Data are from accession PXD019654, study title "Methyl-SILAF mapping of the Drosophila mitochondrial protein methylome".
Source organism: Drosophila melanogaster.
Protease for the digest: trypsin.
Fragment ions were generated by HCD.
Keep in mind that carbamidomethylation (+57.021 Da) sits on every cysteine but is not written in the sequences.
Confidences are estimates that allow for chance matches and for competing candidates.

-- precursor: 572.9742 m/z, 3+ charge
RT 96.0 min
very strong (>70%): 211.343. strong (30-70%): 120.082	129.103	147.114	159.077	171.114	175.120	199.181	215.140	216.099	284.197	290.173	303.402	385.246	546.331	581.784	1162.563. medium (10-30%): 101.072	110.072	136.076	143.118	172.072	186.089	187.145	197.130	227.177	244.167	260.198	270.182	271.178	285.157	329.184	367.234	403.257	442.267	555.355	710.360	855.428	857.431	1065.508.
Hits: {"LISQIPPKEEEMFR": 0.90}
Modifications: none
Monoisotopic mass: 1715.8916 Da
Mass error: +5.3 ppm
Backbone bonds with an ion: 5 of 13
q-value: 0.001
Taxon: Drosophila melanogaster
Residues the ladder does not order: S3-Q4, P7-F13
Fragment assignments: 175.120 is y1 +R, 1065.508 is y8, 1162.563 is y9 +P, 581.784 is y9 2+, 227.177 is b2 +LI, 442.267 is b4 +SQ, 555.355 is b5 +I, 199.181 is a2, 329.184 is internal ISQ, 101.072 is imm(Q), 120.082 is imm(F)